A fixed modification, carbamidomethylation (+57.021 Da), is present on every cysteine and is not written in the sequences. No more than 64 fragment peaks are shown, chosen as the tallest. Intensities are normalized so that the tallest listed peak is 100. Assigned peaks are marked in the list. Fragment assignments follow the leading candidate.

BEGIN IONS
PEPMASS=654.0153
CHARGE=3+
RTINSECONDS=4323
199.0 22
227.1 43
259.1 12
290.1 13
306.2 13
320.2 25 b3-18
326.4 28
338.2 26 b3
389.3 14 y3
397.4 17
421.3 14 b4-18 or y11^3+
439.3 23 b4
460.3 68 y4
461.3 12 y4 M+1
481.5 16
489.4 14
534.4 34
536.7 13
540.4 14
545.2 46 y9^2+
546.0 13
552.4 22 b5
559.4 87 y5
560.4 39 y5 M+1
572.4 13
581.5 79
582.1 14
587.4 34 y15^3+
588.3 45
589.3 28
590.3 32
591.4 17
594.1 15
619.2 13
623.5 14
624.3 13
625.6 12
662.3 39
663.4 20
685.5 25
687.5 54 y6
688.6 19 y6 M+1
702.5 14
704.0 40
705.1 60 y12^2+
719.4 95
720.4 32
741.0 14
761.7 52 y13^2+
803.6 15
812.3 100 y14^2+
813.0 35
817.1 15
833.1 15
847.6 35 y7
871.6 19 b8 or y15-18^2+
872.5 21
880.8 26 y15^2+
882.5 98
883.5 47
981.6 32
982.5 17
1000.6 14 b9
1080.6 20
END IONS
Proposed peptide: SLHTLFGDELCKVATLR
Reliability: 99%
Monoisotopic mass: 1959.0248 Da
Share of listed intensity explained: 41%
Neutral mass: 1959.024 Da
Residues whose order the peaks leave open: S1-L2, F6-D8, T15-R17

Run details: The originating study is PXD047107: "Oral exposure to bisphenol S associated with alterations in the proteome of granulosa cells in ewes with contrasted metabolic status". Organism of origin: Ovis aries. Recorded for this sample: strain: Ile-de-France; material: granulosa cells from preovulatory follicles; fraction: gel band 4. The proteins underwent trypsin digestion. The mass spectrometer was LTQ Orbitrap Velos. MS2 resolution: low (0.5 m/z tolerance).